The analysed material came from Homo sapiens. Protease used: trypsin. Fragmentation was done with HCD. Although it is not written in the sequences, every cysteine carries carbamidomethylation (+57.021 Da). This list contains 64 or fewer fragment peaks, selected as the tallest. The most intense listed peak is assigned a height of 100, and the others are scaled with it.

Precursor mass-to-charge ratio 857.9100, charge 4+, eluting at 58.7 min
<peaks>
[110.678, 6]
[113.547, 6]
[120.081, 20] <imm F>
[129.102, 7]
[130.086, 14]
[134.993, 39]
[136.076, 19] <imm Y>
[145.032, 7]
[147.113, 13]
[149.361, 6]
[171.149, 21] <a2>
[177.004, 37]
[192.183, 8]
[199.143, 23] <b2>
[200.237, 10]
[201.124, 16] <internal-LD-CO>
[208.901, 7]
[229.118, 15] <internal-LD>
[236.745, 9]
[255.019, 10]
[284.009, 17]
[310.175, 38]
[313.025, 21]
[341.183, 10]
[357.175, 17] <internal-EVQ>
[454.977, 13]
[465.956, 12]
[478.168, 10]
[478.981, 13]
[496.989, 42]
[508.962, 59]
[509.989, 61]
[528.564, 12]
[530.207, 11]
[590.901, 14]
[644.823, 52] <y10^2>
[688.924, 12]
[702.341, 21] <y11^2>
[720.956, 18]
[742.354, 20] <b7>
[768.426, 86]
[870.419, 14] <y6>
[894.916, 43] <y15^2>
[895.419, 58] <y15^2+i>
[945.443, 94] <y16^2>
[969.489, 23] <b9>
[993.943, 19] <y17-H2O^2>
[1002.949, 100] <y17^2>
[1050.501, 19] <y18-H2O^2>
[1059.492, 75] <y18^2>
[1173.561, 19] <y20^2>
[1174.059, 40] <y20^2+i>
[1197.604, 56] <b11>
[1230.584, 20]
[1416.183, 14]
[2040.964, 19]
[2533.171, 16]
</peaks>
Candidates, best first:
  VVLDGEEVQIDILDTAGQEDYAAIRDNYFR picked at isotope +1: 85%
Modifications: none
Theoretical neutral mass: 3426.6579 Da
Bond coverage: 12 of 29
Precursor neutral mass: 3427.611 Da (M+1 peak)